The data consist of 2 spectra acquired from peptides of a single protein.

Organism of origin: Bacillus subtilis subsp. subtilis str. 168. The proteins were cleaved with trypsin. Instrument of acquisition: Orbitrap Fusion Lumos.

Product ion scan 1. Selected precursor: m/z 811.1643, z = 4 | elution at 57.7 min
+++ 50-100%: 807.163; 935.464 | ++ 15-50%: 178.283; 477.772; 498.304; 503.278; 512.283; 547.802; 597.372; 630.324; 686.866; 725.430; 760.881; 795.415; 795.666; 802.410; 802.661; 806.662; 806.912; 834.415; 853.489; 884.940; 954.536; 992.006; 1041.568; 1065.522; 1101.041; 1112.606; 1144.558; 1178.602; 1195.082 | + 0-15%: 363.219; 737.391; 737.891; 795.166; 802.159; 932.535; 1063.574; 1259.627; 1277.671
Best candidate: RLVEVQQTSAM[Oxidation]LTTFNEVDMTAVMNLRK (0.99)
Peak identities: 363.219: b6++; 477.772: b8++; 498.304: b4; 512.283: b9-H2O++; 547.802: b10-H2O++; 597.372: b5; 630.324: b11++; 686.866: b12++; 725.430: b6; 737.391: b13++; 737.891: b13++ 13C; 760.881: y13++; 795.166: prec-CH4SO++++; 795.415: prec-CH4SO++++ 13C; 795.666: prec-CH4SO++++ 13C2; 806.662: prec-H2O++++; 806.912: prec-NH3++++; 807.163: prec-NH3++++ 13C; 834.415: y14++; 853.489: b7; 884.940: y15++; 932.535: y8; 935.464: y16++; 954.536: b8; 992.006: y17++; 1041.568: b9; 1063.574: y9; 1065.522: y18++; 1101.041: y19++; 1112.606: b10; 1144.558: y20++; 1178.602: y10; 1195.082: y21++; 1277.671: y11

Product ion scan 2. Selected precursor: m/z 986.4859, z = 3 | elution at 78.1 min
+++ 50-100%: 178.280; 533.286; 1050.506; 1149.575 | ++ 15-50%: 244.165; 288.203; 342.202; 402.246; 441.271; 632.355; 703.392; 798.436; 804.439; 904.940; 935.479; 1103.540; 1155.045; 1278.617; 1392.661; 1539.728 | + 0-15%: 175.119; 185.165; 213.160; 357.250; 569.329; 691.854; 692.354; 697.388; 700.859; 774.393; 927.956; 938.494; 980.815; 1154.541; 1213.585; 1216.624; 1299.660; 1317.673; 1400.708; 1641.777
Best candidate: LVEVQQTSAM[Oxidation]LTTFNEVDMTAVMNLR (0.99)
Peak identities: 175.119: y1; 185.165: a2; 213.160: b2; 288.203: y2; 342.202: b3; 402.246: y3; 441.271: b4; 533.286: y4; 569.329: b5; 632.355: y5; 697.388: b6; 703.392: y6; 798.436: b7; 804.439: y7; 927.956: y16++; 935.479: y8; 938.494: b9-H2O; 980.815: prec-NH3+++; 1050.506: y9; 1103.540: b10; 1149.575: y10; 1216.624: b11; 1278.617: y11; 1299.660: b12-H2O; 1317.673: b12; 1392.661: y12; 1400.708: b13-H2O; 1539.728: y13

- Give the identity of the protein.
  Dihydrolipoyllysine-residue succinyltransferase component of 2-oxoglutarate dehydrogenase complex (odhB, P16263).

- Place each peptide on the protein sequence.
  RLVEVQQTSAMLTTFNEVDMTAVMNLRK (202-229), LVEVQQTSAMLTTFNEVDMTAVMNLR (203-228).

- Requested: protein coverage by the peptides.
  28 of the 417 residues, or 7%.